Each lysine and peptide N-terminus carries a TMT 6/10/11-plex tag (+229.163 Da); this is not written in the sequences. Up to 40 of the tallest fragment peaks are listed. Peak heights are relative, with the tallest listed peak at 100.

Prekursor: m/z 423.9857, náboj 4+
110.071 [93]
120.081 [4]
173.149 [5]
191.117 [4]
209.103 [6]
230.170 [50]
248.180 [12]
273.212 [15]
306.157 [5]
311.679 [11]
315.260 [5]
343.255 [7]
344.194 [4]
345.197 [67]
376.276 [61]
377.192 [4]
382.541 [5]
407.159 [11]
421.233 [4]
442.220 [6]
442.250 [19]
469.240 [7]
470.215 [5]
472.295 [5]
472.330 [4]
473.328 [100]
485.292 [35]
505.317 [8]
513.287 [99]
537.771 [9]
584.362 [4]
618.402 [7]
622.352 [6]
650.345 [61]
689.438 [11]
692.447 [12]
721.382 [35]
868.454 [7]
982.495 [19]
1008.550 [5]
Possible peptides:
- DPAHAFNHTPK (0.99)
Modifications: only the fixed ones
Error: -0.7 ppm
Bonds covered: 9 of 10
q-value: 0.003
Protein: KIAA1217 (KIAA1217, A0A8P0S9T5)
Protein positions: 312-322
Order not shown by the fragments: H8-T9
Identified fragments: 376.28 -> y1+ +K | 473.33 -> y2+ +P | 345.20 -> b1+ +D | 442.25 -> b2+ +P | 513.29 -> b3+ +A | 650.35 -> b4+ +H | 721.38 -> b5+ +A | 868.45 -> b6+ +F | 982.50 -> b7+ +N | 485.29 -> a3+ | 622.35 -> a4+ | 209.10 -> AH internal | 306.16 -> PAH internal | 377.19 -> PAHA internal | 470.22 -> HAFN internal | 110.07 -> immonium H | 120.08 -> immonium F | 230.17 -> whole tag

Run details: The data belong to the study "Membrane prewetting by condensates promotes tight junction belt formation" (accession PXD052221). The sample comes from Canis lupus familiaris. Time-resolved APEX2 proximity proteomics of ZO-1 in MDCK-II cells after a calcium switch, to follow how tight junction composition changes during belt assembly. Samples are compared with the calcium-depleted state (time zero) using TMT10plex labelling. Recorded for this sample: strain: MDCK-II. The digestion used trypsin. The mass spectrometer was Orbitrap Fusion Lumos.